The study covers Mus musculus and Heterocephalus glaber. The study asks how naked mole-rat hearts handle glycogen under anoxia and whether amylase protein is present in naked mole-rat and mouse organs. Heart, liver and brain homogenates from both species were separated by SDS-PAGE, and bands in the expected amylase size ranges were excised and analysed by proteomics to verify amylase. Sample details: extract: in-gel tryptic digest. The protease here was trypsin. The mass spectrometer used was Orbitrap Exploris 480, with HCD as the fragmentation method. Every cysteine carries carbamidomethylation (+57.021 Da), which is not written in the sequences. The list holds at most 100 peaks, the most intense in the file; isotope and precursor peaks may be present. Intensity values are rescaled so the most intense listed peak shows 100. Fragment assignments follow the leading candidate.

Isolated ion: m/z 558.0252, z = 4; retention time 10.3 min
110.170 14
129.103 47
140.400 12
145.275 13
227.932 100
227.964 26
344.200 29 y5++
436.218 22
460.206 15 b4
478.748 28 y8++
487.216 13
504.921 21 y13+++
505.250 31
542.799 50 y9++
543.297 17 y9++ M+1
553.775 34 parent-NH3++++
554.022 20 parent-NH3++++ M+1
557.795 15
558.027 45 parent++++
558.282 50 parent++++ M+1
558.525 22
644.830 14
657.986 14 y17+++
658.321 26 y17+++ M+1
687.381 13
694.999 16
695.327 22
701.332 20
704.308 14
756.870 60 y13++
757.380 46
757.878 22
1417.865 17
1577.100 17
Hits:
1. KESDEKPESDKPGDNIRER	fairly confident
Elemental formula: C90H149N29O37
Explained intensity: 44%
Bonds covered: 6 of 18